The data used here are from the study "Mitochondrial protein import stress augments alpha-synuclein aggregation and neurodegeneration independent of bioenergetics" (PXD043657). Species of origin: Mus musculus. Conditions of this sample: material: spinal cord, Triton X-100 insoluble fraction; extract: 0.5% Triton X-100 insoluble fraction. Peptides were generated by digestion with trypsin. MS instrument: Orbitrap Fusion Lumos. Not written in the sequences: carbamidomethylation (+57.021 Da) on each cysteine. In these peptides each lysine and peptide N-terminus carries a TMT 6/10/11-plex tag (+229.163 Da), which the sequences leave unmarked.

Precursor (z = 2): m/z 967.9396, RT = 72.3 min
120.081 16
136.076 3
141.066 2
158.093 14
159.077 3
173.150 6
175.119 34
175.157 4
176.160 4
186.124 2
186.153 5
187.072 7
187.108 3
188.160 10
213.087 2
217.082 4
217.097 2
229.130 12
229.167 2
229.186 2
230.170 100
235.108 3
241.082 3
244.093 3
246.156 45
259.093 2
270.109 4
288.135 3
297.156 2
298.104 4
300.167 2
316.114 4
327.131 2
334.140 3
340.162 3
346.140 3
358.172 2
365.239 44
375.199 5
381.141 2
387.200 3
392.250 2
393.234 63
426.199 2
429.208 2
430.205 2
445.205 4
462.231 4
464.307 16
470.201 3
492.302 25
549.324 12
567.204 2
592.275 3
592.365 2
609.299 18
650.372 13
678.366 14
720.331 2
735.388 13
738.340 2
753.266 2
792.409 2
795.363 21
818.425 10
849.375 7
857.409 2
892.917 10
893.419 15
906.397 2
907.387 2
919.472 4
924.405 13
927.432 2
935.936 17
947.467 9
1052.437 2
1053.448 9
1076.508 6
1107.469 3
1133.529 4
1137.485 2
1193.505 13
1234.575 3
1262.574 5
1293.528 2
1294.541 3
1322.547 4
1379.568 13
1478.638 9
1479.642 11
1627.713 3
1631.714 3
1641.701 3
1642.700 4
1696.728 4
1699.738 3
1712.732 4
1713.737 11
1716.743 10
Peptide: YVGEGM(+15.99)EEGEFSEAR (firm)
Mods: oxidation on M6
Molecular formula: C79[13C]4H124N19[15N]O31S
Calculated monoisotopic mass: 1933.8567 Da
Error: +4.1 ppm
Bonds covered: 14 of 14
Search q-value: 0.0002
Precursor neutral mass: 1933.865 Da
Peptide ends: one end was not made by the enzyme
Labelled peaks:
230.170: whole tag
393.234: b1
246.156: y2
365.239: a1
175.119: y1
492.302: b2
795.363: y7
609.299: y5
935.936: p-CH4SO(2+)
464.307: a2
120.081: Imm-F
678.366: b4
158.093: y1-NH3
1379.568: y13-CH4SO
735.388: b5
650.372: a4
1193.505: y11-CH4SO
924.405: y8
549.324: b3
229.130: y2-NH3
1479.642: y14-CH4SO M+1
818.425: b6-CH4SO
1053.448: y9
1478.638: y14-CH4SO
947.467: b7-CH4SO
187.072: internal GE
1076.508: b8-CH4SO
375.199: y3
1262.574: b10-CH4SO
298.104: internal EEG-H2O
1133.529: b9-CH4SO
445.205: y4-NH3
316.114: internal EEG
1322.547: y12-CH4SO
217.082: internal SE
462.231: y4
136.076: Imm-Y
334.140: internal GEF
241.082: internal EE-H2O
235.108: internal FS
592.275: y5-NH3
159.077: internal GE-CO
244.093: internal GEG
906.397: y8-H2O
738.340: y6
907.387: y8-NH3
720.331: y6-H2O
217.097: internal FS-H2O
259.093: internal EE
358.172: y3-NH3